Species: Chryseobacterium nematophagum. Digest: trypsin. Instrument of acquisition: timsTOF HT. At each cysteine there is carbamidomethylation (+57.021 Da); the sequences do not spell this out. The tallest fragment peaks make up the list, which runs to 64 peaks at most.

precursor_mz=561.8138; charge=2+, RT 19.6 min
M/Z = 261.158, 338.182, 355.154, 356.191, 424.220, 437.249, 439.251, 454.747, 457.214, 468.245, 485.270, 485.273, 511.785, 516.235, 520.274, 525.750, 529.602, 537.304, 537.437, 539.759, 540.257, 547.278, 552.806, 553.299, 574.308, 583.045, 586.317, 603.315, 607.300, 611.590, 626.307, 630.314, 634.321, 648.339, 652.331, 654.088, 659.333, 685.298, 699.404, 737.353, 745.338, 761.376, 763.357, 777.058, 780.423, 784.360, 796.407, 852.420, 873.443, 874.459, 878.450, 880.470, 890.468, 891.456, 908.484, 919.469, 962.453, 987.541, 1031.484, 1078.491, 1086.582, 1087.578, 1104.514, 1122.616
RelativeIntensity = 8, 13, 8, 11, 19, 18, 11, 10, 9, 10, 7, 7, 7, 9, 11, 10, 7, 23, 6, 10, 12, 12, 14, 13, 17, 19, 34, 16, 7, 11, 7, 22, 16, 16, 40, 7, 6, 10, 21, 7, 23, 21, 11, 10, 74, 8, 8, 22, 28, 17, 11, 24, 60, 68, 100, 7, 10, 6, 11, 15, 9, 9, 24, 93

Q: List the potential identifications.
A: TIQKDIYNK
Posterior probability: 0.99

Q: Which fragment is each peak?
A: 908.484 -> y7, 1122.616 -> precursor, 780.423 -> y6, 891.456 -> y7-17, 890.468 -> y7-18, 652.331 -> y5, 586.317 -> b5, 537.304 -> y4, 699.404 -> b6, 424.220 -> y3, 634.321 -> y5-18, 552.806 -> precursor-18^2, 553.299 -> precursor-17^2, 520.274 -> y4-17, 454.747 -> y7^2, 261.158 -> y2, 485.273 -> internal IQKD

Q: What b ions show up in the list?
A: b5 and b6.

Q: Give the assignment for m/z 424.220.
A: The signal at m/z 424.220 corresponds to y3, namely the last 3 residues (YNK), charge 1+.